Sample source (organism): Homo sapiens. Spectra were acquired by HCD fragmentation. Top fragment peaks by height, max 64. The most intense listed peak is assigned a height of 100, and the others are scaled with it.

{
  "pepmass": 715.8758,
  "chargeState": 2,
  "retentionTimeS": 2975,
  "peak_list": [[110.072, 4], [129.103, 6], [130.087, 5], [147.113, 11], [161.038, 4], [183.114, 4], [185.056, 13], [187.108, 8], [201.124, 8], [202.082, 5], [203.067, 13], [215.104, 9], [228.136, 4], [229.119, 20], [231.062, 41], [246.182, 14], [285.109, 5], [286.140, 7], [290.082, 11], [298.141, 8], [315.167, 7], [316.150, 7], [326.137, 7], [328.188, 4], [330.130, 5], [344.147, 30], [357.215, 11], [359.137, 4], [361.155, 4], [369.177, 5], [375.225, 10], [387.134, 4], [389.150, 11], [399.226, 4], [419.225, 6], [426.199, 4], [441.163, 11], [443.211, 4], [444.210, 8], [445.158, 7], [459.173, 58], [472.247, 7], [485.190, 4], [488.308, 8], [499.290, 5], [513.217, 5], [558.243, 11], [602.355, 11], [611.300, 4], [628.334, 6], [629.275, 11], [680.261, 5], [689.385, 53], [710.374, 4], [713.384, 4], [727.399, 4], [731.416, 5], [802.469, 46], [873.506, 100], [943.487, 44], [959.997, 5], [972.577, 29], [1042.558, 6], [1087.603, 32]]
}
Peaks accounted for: {"y1 +K": 147.113, "y2 +V": 246.182, "y3 +E": 375.225, "y4 +L": 488.308, "y5 +N": 602.355, "y6 +S": 689.385, "y7 +L": 802.469, "y8 +A": 873.506, "y9 +V": 972.577, "y10 +D": 1087.603, "b2 +DD": 231.062, "b3 +L": 344.147, "b4 +D": 459.173, "b5 +V": 558.243, "b6 +A": 629.275, "y1-H2O": 129.103, "y1-NH3": 130.087, "y3-H2O": 357.215, "b3-H2O": 326.137, "b4-H2O": 441.163, "a2": 203.067, "a3": 316.150, "int. LS-H2O": 183.114, "int. DV-CO": 187.108, "int. LS": 201.124, "int. SN": 202.082, "int. DV": 215.104, "int. NL": 228.136, "int. DL": 229.119, "int. DVA": 286.140, "int. LSN": 315.167, "int. LDV": 328.188, "int. LDVA": 399.226, "int. SNLE": 444.210}
Peptide call: DDLDVALSNLEVK [firm]
Chemical formula: C61H103N15O24; Mass error: +4.9 ppm; Matched intensity: 75%; Cleavages seen: 11 of 12; Observed mass: 1429.737 Da